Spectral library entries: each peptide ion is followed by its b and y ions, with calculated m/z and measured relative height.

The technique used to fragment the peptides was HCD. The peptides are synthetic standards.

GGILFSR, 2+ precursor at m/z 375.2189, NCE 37
115.050 70 b2
175.119 549 y1
228.134 160 b3
262.151 280 y2
409.219 839 y3
522.303 999 y4
635.388 40 y5

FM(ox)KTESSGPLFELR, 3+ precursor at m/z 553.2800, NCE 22
175.119 30 y1
282.661 60 y4^2
288.203 150 y2
295.111 70 b2
370.668 30 b6^2
387.729 999 y6^2
414.184 50 b7^2
416.240 370 y7^2
417.246 270 y3
423.206 10 b3
442.695 160 b8^2
459.756 50 y8^2
491.221 180 b9^2
503.272 30 y9^2
547.763 280 b10^2
564.314 879 y4
621.297 60 b11^2
653.296 50 b5
677.398 280 y5
682.364 230 y12^2
685.818 60 b12^2
740.328 60 b6
755.882 120 y13^2
774.451 370 y6
827.360 110 b7
831.472 130 y7
884.382 340 b8
918.504 50 y8
1005.536 30 y9
1094.519 30 b10

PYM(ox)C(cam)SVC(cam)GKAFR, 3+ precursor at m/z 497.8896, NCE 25
261.123 214 b2
369.689 143 y6^2
393.224 143 y3
408.159 71 b3
462.740 71 y8^2
542.755 357 y9^2
578.341 214 y5
616.273 999 y10^2
655.221 71 b5
697.804 714 y11^2
738.372 285 y6

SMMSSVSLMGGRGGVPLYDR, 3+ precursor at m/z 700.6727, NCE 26
175.119 70 y1
219.080 470 b2
332.177 20 y5^2
350.120 60 b3
437.152 40 b4
545.294 10 y10^2
573.804 110 y11^2
639.325 120 y12^2
663.346 110 y5
695.867 140 y13^2
739.383 579 y14^2
788.917 280 y15^2
832.433 410 y16^2
875.949 979 y17^2
876.457 859 y8
941.469 999 y18^2

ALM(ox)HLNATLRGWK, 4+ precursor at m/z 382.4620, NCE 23
147.113 40 y1
185.128 100 b2
235.115 20 b4^2
380.727 40 y6^2
399.228 100 y10^3
416.245 60 y7^2
448.240 999 y11^3
469.223 20 b4
473.267 150 y8^2
485.934 519 y12^3
529.809 110 y9^2
598.338 250 y10^2
659.399 20 y5
671.856 20 y11^2
760.446 20 y6

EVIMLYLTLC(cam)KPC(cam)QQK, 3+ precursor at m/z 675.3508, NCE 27
147.113 212 y1
229.118 394 b2
275.171 45 y2
342.202 227 b3
394.708 30 y6^2
473.243 30 b4
474.723 45 y7^2
531.265 76 y8^2
581.789 288 y9^2
638.331 454 y10^2
660.313 288 y5
719.863 969 y11^2
776.405 908 y12^2
788.408 91 y6
841.925 999 y13^2
898.467 651 y14^2
939.470 30 b15^2
948.439 136 y7
1061.523 91 y8
1162.571 166 y9
1275.655 45 y10
1438.718 30 y11

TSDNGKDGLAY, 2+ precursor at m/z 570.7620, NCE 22
182.081 999 y1
189.087 480 b2
253.118 699 y2
304.114 120 b3
366.202 10 y3
418.157 110 b4
444.707 90 b9^2
475.178 30 b5
476.722 80 y9^2
480.225 390 b10^2
520.238 130 y10^2
603.273 40 b6
666.346 50 y6
718.300 30 b7
723.367 250 y7
775.322 40 b8
837.410 240 y8
888.406 559 b9
952.437 649 y9
959.443 599 b10
1039.469 80 y10

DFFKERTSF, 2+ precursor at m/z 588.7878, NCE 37
166.086 93 y1
253.118 40 y2
263.103 266 b2
384.206 173 y6^2
412.208 27 b6^2
457.740 213 y7^2
462.732 53 b7^2
506.248 13 b8^2
510.267 186 y4
531.274 67 y8^2
639.310 693 y5
767.405 999 y6
914.473 693 y7
924.457 27 b7

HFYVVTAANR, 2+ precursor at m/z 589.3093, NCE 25
285.135 736 b2
448.198 158 b3
532.284 158 y5
547.266 105 b4
631.352 210 y6
730.421 263 y7
893.484 999 y8
1040.552 368 y9

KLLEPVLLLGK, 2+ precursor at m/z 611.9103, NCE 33
147.113 254 y1
204.134 571 y2
242.186 190 b2
317.218 333 y3
355.270 159 b3
370.257 48 y7^2
430.302 254 y4
484.313 174 b4
543.386 174 y5
642.455 32 y6
680.434 127 b6
739.508 999 y7
793.518 270 b7
868.550 412 y8
906.602 301 b8
981.634 857 y9
1019.686 95 b9
1076.708 32 b10
1094.718 412 y10

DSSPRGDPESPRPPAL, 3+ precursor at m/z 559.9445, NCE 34
132.102 669 y1
203.066 150 b2
300.192 50 y3
325.703 170 y6^2
397.245 310 y4
406.680 60 b8^2
482.267 30 y9^2
543.252 50 b5
553.346 80 y5
600.274 140 b6
641.295 230 b12^2
650.398 999 y6
689.821 60 b13^2
694.868 250 y13^2
715.301 809 b7
737.430 749 y7
773.866 360 b15^2
812.353 100 b8
866.473 90 y8
941.396 200 b9
963.526 90 y9